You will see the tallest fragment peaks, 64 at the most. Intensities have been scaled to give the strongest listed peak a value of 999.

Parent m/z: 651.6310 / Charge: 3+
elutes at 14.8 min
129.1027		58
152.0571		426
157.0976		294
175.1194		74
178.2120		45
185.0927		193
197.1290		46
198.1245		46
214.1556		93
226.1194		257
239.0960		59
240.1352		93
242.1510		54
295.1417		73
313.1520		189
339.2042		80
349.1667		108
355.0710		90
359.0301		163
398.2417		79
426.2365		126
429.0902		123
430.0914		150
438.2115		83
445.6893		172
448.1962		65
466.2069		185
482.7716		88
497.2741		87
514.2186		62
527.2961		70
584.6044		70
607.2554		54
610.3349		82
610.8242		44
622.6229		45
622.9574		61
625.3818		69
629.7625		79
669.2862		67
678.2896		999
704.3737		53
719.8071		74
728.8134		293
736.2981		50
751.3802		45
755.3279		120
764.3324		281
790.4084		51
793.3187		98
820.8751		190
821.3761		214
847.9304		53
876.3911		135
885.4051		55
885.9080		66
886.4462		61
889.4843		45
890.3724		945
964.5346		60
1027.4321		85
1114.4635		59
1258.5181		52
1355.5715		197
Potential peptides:
* SPQLATPGSSHPGEEEC[+71.0371]R [good, 90%]
Intensity explained: 73%; Bond coverage: 15 of 17; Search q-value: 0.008; Source protein: Histone-lysine N-methyltransferase SETD5 (SETD5, Q9C0A6); Position in protein: 865-882; Organism: Homo sapiens; Order taken from the database: G8-S9
Peak assignments: 157.0976 -> a2 | 175.1194 -> y1 | 185.0927 -> b2 | 198.1245 -> int. PQ-CO | 214.1556 -> int. QL-CO | 226.1194 -> int. PQ | 242.1510 -> int. QL | 295.1417 -> b3-H2O | 313.1520 -> b3 | 339.2042 -> int. PQL | 349.1667 -> y2 | 398.2417 -> a4 | 426.2365 -> b4 | 445.6893 -> y7(2+) | 466.2069 -> int. PGSSH | 497.2741 -> b5 | 514.2186 -> y8(2+) | 607.2554 -> y4 | 622.6229 -> y17(3+) | 622.9574 -> y17(3+) 13C | 629.7625 -> y11(2+) | 669.2862 -> y12-H2O(2+) | 678.2896 -> y12(2+) | 719.8071 -> y13-H2O(2+) | 728.8134 -> y13(2+) | 736.2981 -> y5 | 755.3279 -> y14-H2O(2+) | 764.3324 -> y14(2+) | 793.3187 -> y6 | 820.8751 -> y15(2+) | 821.3761 -> y15(2+) 13C | 876.3911 -> y16-NH3(2+) | 890.3724 -> y7 | 1027.4321 -> y8 | 1114.4635 -> y9 | 1258.5181 -> y11 | 1355.5715 -> y12

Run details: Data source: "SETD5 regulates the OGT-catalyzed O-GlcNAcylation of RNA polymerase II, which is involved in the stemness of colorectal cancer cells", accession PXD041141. Derived from Homo sapiens. Recorded for this sample: strain: HEK293T; material: cells, anti-FLAG immunoprecipitate (SETD5 gel band); genotype: Flag-SETD5 and OGT overexpression; treatment: Thiamet-G (OGA inhibitor); extract: anti-FLAG immunoprecipitation, in-gel tryptic digest. Enzyme used for proteolysis: trypsin. Mass spectrometer Orbitrap Fusion Lumos, fragmentation HCD.